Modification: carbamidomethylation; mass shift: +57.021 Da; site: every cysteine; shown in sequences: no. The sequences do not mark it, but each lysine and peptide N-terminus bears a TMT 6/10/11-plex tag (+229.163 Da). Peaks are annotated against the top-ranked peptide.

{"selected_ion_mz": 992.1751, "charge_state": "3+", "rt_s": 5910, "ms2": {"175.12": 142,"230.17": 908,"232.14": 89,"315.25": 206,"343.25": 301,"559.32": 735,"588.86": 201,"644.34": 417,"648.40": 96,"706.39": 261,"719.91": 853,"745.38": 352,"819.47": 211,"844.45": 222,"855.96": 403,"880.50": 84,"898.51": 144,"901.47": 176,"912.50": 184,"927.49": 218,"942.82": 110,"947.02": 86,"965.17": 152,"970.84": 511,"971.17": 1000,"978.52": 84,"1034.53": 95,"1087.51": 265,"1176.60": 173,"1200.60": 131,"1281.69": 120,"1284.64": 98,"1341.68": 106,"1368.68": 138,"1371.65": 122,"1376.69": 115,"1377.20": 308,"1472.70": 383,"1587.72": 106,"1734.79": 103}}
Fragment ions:
m/z 175.12: y1
m/z 232.14: y2
m/z 644.34: y7
m/z 745.38: y8
m/z 844.45: y9
m/z 343.25: b1
m/z 559.32: b3
m/z 706.39: b4
m/z 819.47: b5
m/z 588.86: b6^2+
m/z 719.91: b8^2+
m/z 855.96: b11^2+
m/z 912.50: b12^2+
m/z 927.49: y10-CH4SO
m/z 1087.51: y11-CH4SO
m/z 1200.60: y12-CH4SO
m/z 1371.65: y14-CH4SO
m/z 1472.70: y15-CH4SO
m/z 1587.72: y16-CH4SO
m/z 1734.79: y17-CH4SO
m/z 315.25: a1
m/z 970.84: parent-CH4SO^3+
m/z 230.17: tag ion
m/z 971.17: parent-CH4SO^3+ M+1
Ranking: {"ITDFIKFDTGNLCM[Oxidation]VTGGANLGR": "99%"}
Modified residues: oxidation on M14
Molecular formula: C124[13C]8H214N32[15N]2O39S2
Theoretical neutral mass: 2973.5458 Da
Error: -14.2 ppm
Explained intensity: 80%
Bonds covered: 13 of 22
Protein match: Small ribosomal subunit protein eS4 (Rps4x, P62702)
Protein positions: 169-191
Order taken from the database: T2-D3, F7-D8, T9-N11, C13-M14, G17-L21

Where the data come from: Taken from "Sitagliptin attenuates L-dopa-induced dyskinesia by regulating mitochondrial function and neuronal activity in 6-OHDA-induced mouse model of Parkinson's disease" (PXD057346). The sample analysed here came from Mus musculus. Conditions of this sample: run type: fraction series; material: striatum; mixed conditions: vehicle + L-dopa and sitagliptin + L-dopa; fraction: fraction 01. Peptides were produced with trypsin as the protease. Precursors were fragmented using HCD; instrument: Orbitrap Exploris 240.